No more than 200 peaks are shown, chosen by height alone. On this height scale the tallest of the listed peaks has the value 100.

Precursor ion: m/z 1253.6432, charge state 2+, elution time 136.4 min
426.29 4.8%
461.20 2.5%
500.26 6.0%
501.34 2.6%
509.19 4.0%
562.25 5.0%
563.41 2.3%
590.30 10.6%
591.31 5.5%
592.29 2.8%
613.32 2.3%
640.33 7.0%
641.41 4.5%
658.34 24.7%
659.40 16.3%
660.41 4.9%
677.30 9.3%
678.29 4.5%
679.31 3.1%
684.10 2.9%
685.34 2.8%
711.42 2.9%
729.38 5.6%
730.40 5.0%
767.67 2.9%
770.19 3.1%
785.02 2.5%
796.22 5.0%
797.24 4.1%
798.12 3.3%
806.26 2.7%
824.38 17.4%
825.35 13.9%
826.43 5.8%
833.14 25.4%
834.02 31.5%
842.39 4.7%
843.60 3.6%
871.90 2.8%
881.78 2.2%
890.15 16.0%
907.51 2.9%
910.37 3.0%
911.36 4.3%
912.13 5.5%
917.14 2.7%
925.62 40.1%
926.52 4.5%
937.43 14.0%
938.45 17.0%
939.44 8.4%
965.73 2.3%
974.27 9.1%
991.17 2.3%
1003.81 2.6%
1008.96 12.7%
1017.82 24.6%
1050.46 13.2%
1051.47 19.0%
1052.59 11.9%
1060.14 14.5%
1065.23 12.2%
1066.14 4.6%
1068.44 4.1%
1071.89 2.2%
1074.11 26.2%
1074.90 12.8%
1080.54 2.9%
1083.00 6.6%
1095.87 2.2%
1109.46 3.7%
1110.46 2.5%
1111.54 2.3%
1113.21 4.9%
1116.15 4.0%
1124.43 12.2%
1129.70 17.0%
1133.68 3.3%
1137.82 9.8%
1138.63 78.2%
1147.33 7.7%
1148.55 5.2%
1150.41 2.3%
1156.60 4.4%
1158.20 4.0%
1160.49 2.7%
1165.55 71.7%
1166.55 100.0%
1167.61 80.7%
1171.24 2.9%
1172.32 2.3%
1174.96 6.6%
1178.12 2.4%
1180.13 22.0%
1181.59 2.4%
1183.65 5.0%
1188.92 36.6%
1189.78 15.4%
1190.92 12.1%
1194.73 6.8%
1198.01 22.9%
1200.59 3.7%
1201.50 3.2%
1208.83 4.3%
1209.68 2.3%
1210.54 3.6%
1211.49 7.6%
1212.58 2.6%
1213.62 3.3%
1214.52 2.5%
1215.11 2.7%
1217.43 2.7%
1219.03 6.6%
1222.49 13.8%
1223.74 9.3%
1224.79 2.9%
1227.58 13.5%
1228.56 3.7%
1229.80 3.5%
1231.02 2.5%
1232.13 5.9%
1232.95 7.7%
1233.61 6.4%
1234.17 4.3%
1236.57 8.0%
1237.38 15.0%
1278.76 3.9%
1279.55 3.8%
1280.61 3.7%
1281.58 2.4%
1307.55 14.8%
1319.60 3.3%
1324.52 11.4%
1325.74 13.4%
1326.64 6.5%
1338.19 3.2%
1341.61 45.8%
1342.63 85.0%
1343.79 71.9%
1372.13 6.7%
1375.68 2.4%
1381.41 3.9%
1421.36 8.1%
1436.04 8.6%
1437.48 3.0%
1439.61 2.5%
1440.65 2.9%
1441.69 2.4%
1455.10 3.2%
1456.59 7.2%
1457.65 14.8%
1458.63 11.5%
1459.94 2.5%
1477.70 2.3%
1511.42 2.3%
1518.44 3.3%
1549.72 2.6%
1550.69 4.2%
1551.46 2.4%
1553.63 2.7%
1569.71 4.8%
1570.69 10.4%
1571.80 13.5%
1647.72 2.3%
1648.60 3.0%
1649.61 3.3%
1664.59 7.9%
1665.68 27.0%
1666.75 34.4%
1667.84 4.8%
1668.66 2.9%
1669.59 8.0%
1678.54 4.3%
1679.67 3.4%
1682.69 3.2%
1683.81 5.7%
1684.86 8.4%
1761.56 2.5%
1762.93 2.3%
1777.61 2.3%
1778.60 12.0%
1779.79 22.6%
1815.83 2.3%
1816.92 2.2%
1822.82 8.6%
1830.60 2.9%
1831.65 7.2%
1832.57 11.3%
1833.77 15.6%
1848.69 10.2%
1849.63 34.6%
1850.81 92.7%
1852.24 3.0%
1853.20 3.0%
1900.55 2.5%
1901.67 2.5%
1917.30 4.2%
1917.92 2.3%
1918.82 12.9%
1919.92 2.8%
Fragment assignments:
y6 658.34
y7 +A 729.38
y8 +L 842.39
y11 +RND 1227.58
y12 +N 1341.61
y14 +LD 1569.71
b2 +[+229.1629]-AC[+57.0215] 461.20
b3 +E 590.30
b4 +S 677.30
b5 +F 824.38
b6 +L 937.43
b7 +L 1050.46
b8 +D 1165.55
b11 +NRN 1549.72
b14 +DLA 1848.69
y7-H2O 711.42
b5-H2O 806.26
b12-NH3 1647.72
a3 562.25
b12 2+ or y15-H2O 2+ 833.14
b3 13C 591.31
b4 13C 678.29
y11 13C 1228.56
Match: [+229.1629]-AC[+57.0215]ESFLLDNRNDLAPSLQTL (confidence 0.99)
Molecular formula: C105[13C]4H177N28[15N]O36S
Mass error: -0.7 ppm
Explained intensity: 15%
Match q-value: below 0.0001
Organism: Mus musculus
Neutral mass: 2505.272 Da

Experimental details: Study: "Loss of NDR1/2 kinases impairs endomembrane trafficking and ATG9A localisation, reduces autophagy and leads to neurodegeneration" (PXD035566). The sample originates from Mus musculus. Recorded for this sample: strain: C57BL/6J background; material: hippocampus; time: postnatal day 20; extract: total proteome (phospho-enrichment flow-through), high-pH reversed-phase fraction; tmt mix: 5 control and 5 Ndr1/2 double knockout hippocampi; fraction: high-pH fraction 4. Protein digestion was performed with trypsin. These are CID spectra acquired on Orbitrap Eclipse. Fragment m/z values are accurate only to about 0.5.